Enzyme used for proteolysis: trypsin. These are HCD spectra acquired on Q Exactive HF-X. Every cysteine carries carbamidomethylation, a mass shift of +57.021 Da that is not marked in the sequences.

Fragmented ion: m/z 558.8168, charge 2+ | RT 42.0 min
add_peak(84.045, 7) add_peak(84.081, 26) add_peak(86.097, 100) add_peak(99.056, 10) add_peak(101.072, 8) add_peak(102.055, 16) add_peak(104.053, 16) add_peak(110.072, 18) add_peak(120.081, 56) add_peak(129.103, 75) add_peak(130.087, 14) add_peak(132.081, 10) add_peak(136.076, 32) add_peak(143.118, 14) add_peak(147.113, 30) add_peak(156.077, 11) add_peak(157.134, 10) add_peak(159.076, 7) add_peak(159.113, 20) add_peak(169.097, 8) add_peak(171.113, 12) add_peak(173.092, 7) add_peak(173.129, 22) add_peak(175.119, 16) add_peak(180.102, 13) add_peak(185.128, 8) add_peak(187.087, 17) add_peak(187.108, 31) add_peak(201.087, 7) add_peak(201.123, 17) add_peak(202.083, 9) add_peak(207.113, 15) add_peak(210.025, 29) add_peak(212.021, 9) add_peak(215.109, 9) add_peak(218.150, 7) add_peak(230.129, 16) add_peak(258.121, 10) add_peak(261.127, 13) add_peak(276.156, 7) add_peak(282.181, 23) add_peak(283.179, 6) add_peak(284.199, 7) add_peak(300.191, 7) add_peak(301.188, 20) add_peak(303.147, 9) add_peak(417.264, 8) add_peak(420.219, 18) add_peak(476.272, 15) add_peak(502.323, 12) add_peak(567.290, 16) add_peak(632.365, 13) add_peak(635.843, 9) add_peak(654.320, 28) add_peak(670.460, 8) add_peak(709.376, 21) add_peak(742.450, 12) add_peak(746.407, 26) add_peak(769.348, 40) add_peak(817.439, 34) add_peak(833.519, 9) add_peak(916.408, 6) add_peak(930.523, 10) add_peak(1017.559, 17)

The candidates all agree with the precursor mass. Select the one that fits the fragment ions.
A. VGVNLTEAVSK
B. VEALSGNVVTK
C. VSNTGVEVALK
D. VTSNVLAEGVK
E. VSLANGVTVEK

Answer: E

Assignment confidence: secure
Ions assigned: {"86.097": "immonium L/I", "129.103": "y1-H2O", "817.439": "y8", "187.108": "b2", "147.113": "y1", "746.407": "y7", "84.081": "immonium K-NH3", "282.181": "b3-H2O", "159.113": "a2", "1017.559": "y10", "102.055": "immonium E", "476.272": "y4", "130.087": "y1-NH3", "632.365": "y6", "930.523": "y9", "169.097": "b2-H2O", "84.045": "immonium E-H2O", "300.191": "b3", "276.156": "y2"}